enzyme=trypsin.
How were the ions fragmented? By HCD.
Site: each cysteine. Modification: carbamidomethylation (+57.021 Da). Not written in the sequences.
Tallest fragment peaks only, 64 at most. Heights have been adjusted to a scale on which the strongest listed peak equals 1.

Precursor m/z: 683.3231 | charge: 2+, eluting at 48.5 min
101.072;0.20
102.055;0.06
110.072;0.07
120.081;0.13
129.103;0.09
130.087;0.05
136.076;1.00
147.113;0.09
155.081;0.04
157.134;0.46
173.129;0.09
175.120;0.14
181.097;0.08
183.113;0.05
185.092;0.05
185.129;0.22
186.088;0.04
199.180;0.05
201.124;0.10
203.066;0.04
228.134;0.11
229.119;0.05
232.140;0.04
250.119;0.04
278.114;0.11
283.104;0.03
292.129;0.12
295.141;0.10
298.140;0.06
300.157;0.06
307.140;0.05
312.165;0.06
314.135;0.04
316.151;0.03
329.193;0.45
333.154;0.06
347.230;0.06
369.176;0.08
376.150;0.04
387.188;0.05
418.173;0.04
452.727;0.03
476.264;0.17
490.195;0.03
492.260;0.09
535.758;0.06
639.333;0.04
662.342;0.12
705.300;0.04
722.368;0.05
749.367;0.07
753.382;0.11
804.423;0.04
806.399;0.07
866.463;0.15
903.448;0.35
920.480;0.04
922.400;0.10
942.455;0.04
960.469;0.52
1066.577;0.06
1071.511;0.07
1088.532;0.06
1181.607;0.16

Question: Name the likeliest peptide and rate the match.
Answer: {"GGYQGPGSWFPGR": 0.99}

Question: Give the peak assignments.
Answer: 175.120 y1; 232.140 y2; 329.193 y3; 476.264 y4; 662.342 y5; 749.367 y6; 806.399 y7; 903.448 y8; 960.469 y9; 1088.532 y10; 278.114 b3; 312.165 y3-NH3; 942.455 y9-H2O; 1071.511 y10-NH3; 535.758 y10-H2O(2+); 250.119 a3; 155.081 int(GP); 186.088 int(QG); 292.129 int(YQ); 101.072 Q immonium; 120.081 F immonium; 136.076 Y immonium

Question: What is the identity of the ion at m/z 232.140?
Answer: It is y2 at m/z 232.140: the last 2 residues (GR), charge 1+.

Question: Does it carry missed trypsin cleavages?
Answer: None were missed.

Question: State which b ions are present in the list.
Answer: b3.